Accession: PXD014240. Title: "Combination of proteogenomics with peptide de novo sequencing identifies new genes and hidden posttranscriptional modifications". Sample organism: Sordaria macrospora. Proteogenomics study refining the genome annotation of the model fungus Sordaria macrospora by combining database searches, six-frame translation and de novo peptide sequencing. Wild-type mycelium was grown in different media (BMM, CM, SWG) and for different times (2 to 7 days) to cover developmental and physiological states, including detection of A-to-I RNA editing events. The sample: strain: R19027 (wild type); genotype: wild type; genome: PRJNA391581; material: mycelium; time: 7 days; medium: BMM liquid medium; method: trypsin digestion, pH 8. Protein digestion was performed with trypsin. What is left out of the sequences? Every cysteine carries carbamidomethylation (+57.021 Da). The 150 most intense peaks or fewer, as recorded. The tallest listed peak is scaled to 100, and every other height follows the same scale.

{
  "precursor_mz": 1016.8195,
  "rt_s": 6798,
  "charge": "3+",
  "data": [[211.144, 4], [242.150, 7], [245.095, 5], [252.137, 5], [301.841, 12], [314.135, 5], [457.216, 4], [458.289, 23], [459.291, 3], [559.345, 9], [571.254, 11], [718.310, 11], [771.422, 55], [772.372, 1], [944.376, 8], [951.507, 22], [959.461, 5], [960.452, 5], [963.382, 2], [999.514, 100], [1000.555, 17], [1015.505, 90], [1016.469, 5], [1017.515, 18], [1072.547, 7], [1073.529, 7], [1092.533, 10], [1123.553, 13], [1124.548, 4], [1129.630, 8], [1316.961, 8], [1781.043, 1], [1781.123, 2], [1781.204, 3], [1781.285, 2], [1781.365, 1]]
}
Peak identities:
IP internal 211.144
LQ internal 242.150
PDT internal 314.135
y4 458.289
y4 M+1 459.291
y5 559.345
y7 771.422
b10-H2O 944.376
y9 999.514
Potential peptides:
1. GESGANDSMIPLM[Oxidation]DNFLQIPMPDTPLTK (50%)
2. GESGANDSM[Oxidation]IPLMDNFLQIPMPDTPLTK (10%)
Neutral mass: 3047.437 Da